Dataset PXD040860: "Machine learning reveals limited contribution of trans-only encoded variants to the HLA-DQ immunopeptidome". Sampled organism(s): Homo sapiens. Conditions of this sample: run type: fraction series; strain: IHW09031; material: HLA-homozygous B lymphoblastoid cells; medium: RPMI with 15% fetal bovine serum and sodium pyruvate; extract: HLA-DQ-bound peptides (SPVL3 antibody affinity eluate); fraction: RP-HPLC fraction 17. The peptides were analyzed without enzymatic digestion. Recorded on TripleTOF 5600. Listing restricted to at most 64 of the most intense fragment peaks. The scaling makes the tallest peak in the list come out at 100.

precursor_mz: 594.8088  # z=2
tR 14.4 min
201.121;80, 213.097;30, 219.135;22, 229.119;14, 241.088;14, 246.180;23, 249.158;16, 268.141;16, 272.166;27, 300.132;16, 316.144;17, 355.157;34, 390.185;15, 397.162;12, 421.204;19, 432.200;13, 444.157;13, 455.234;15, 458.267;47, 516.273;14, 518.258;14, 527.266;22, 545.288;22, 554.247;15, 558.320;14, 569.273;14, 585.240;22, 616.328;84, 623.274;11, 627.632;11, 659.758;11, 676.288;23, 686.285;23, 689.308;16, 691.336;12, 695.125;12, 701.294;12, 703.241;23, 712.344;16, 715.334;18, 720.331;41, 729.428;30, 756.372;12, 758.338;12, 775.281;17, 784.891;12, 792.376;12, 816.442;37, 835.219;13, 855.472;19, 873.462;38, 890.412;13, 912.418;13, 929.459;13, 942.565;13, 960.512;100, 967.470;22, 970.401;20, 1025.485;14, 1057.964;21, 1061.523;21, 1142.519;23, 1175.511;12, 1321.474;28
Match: DLSGSIASPDVK [secure, 99%]
Chemical formula: C50H85N13O20
Error: -0.3 ppm
Bond coverage: 8 of 11
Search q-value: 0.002
Protein match: Protein YIPF4 (YIPF4, Q9BSR8)
Measured neutral mass: 1187.603 Da
Order taken from the database: D1-L2, P9-D10, V11-K12
Interpreted peaks: 246.18 (y2), 458.27 (y4), 545.29 (y5), 616.33 (y6), 729.43 (y7), 816.44 (y8), 873.46 (y9), 960.51 (y10), 229.12 (b2), 316.14 (b3), 527.27 (y5-H2O), 855.47 (y9-H2O), 355.16 (b4-H2O), 201.12 (a2)